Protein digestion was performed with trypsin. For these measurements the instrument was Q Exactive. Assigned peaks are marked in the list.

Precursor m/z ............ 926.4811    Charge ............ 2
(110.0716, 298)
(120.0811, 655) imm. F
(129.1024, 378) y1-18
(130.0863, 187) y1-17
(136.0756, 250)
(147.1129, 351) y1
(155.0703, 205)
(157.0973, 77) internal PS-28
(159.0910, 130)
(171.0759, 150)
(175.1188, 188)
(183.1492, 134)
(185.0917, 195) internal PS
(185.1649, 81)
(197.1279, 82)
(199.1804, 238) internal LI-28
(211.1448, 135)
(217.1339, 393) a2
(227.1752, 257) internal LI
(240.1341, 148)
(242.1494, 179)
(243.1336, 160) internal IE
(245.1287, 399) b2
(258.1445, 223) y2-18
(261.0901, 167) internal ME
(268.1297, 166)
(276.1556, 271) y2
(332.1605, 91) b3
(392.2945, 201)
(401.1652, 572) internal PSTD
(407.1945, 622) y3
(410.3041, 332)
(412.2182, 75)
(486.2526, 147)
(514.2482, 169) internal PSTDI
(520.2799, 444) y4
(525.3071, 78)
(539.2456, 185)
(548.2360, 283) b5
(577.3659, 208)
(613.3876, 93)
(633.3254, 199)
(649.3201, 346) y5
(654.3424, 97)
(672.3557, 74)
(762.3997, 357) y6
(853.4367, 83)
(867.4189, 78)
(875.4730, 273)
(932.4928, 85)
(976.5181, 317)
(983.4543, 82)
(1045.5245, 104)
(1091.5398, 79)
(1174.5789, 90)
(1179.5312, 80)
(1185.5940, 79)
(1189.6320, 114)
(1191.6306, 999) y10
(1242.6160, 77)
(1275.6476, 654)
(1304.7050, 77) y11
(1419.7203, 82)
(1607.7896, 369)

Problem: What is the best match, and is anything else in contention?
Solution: FPSTDISQTLIEIMEK (0.90)

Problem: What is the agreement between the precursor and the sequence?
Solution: The theoretical value, m/z 926.4741, yields a relative error of +7.6 ppm.

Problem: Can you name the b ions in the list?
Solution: b2, b3 and b5.

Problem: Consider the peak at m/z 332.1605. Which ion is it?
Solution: Peak m/z 332.1605 -> b3: the first 3 residues (FPS), charge 1+.

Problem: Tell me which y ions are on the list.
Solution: y1, y2, y3, y4, y5, y6, y10 and y11.